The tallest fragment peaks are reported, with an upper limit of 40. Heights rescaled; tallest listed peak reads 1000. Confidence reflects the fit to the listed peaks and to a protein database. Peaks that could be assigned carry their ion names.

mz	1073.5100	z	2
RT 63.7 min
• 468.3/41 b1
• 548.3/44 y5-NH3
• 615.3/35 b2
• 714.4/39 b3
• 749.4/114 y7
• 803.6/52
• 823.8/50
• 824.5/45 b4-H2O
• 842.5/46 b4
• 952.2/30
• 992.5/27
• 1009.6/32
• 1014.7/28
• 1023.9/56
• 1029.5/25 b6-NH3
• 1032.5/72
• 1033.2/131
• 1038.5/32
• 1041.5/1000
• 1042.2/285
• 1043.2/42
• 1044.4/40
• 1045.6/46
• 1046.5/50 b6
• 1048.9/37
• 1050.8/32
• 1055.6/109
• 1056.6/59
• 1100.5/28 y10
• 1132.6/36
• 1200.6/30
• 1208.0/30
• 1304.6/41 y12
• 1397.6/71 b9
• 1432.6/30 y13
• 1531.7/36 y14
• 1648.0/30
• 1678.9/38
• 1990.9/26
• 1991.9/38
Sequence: [TMTpro]-YFVQGM[Oxidation]GYMPSASMTR
Confidence: fairly confident
Alternatives: none in contention
PTMs: a TMTpro tag on the N-terminus and oxidation on M6 | Elemental formula: C88[13C]7H145N21[15N]2O27S3 | Calculated monoisotopic mass: 2145.0018 Da | Cleavages seen: 6 of 15 | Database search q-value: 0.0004 | From protein: Protein NDRG1 (NDRG1, Q92597) | Taxon: Homo sapiens | Measured neutral mass: 2145.005 Da | Residues whose order the peaks leave open: G5-M6, G7-M9, P10-R16

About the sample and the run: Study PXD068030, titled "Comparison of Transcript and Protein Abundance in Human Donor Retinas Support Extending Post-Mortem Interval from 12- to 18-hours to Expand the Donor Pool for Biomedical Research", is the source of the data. The sample originates from Homo sapiens. Sample conditions: material: retina (macular punch inferior to fovea); mixed in multiplex: post-mortem interval 12 h and 18 h, 7 donors; fraction: high pH fraction 29% acetonitrile. Proteolytic enzyme: trypsin. The spectra come from Orbitrap Eclipse, and fragmentation was by CID. The fragment scans are low resolution (about ±0.5 m/z).